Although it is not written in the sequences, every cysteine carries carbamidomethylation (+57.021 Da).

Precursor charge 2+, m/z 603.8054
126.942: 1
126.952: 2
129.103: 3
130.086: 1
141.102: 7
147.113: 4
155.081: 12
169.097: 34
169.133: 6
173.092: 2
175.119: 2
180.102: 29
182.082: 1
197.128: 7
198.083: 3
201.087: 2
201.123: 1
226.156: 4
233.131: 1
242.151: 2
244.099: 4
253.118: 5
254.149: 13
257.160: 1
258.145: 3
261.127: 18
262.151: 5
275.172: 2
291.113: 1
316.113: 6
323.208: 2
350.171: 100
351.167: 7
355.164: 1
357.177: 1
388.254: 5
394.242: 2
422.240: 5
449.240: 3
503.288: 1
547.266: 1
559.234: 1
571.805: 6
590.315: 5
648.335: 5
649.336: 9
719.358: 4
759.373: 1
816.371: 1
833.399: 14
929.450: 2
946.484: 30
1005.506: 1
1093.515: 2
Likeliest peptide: LM(+15.99)LNESDLQK, probability 0.99
Modified residues: oxidation on M2 | Precursor mass error: +0.0 ppm | Neutral mass: 1205.596 Da | Stretches of unproven order: none
Marked peaks: y(1)-H2O 129.103, y(1)-NH3 130.086, y(1) 147.113, b(2)-CH4SO 197.128, a(2) 233.131, y(2)-H2O 257.160, y(2)-NH3 258.145, b(2) 261.127, y(2) 275.172, internal-LNE 357.177, y(3) 388.254, y(4) 503.288, y(9) 2+ 547.266, precursor-CH4SO 2+ 571.805, y(5) 590.315, y(6) 719.358, y(7)-NH3 816.371, y(7) 833.399, y(8)-NH3 929.450, y(8) 946.484, y(9) 1093.515

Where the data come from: The digestion used trypsin. Fragmentation technique: HCD.